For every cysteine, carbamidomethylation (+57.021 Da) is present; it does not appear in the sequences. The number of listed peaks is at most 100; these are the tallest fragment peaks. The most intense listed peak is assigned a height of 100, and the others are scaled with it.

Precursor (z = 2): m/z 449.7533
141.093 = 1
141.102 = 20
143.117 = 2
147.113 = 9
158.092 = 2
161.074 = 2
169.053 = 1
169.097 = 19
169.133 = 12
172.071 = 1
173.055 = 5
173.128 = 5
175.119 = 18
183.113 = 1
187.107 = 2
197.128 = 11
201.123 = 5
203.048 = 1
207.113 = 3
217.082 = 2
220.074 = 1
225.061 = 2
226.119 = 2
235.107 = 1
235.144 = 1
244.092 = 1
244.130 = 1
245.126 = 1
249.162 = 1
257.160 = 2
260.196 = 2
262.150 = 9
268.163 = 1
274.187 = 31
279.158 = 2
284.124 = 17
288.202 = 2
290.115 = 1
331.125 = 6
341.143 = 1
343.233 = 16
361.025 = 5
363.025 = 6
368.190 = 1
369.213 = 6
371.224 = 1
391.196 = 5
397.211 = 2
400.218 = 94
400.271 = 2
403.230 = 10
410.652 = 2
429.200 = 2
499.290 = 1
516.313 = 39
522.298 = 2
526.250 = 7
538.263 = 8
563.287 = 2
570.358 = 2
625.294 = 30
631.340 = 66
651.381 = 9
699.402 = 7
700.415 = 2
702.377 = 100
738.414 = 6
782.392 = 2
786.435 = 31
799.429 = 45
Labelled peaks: 175.12 -> y_1, 274.19 -> y_2, 403.23 -> y_3, 516.31 -> y_4, 631.34 -> y_5, 702.38 -> y_6, 799.43 -> y_7, 400.22 -> y_7(2+), 197.13 -> b_2, 268.16 -> b_3, 158.09 -> y_1-17, 257.16 -> y_2-17, 499.29 -> y_4-17, 169.13 -> a_2, 141.10 -> PA-28 internal, 169.10 -> PA internal, 284.12 -> PAD internal, 429.20 -> ADIE internal, 526.25 -> PADIE internal
Rank 1: VPADIEVR
P(correct): 99%
Formula: C39H67N11O13
Calculated mass: 897.4920 Da
Explained intensity: 69%
Bonds covered: 7 of 7
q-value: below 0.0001
Protein match: Guanylate kinase (gmk, P60549)
Species: Bdellovibrio bacteriovorus
Neutral mass: 897.492 Da
Order not shown by the fragments: none

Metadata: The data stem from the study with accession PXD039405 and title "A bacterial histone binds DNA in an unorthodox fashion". Sample details: organism: Bdellovibrio bacteriovorus; material: cells; extract: whole cell extract; method: Q Exactive, HCD, 120 min gradient. Proteins were digested with trypsin. Fragmented by HCD.